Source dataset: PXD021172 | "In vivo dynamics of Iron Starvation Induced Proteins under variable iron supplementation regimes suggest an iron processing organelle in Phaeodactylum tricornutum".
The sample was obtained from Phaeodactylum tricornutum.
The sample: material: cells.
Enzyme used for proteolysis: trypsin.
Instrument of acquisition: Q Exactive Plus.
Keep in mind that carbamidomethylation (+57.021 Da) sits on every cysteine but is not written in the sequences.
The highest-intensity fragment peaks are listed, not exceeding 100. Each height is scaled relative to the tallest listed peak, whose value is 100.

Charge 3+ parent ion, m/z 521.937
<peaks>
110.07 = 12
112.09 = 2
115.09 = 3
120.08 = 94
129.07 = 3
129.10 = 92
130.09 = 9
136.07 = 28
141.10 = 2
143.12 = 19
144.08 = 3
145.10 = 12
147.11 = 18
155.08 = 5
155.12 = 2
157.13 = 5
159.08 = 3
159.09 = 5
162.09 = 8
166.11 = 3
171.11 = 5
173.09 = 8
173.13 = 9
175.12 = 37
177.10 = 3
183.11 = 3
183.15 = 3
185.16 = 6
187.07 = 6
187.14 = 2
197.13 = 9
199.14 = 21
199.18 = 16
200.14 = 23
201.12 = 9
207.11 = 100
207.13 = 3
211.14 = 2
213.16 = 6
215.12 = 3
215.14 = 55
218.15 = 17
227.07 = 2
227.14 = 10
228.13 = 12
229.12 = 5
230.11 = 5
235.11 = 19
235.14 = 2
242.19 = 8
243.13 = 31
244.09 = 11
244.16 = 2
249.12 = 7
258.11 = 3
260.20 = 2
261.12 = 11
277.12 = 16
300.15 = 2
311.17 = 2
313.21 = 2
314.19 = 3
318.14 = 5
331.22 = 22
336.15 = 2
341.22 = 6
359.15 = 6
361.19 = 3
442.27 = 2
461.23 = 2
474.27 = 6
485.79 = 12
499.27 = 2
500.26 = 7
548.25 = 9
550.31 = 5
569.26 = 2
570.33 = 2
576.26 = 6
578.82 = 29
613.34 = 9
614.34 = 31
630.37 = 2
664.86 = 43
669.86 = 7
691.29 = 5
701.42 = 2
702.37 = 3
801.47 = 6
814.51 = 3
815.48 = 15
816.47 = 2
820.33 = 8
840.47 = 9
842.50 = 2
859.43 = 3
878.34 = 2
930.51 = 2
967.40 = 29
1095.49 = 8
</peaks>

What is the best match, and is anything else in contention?
1. LELLKFEDDQDAK	99%

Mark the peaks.
120.08 F immonium | 129.10 y1-H2O | 130.09 y1-NH3 | 147.11 y1 | 200.14 y2-H2O | 201.12 y2-NH3 | 215.14 a2 | 218.15 y2 | 243.13 b2 | 461.23 y4 | 548.25 y9++ | 576.26 y5 | 691.29 y6 | 820.33 y7 | 967.40 y8 | 1095.49 y9

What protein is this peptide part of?
Threonyl-tRNA synthetase (PTTT1_LOCUS45067, A0A8J9SUX9), residues 19 to 31.

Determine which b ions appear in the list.
b2.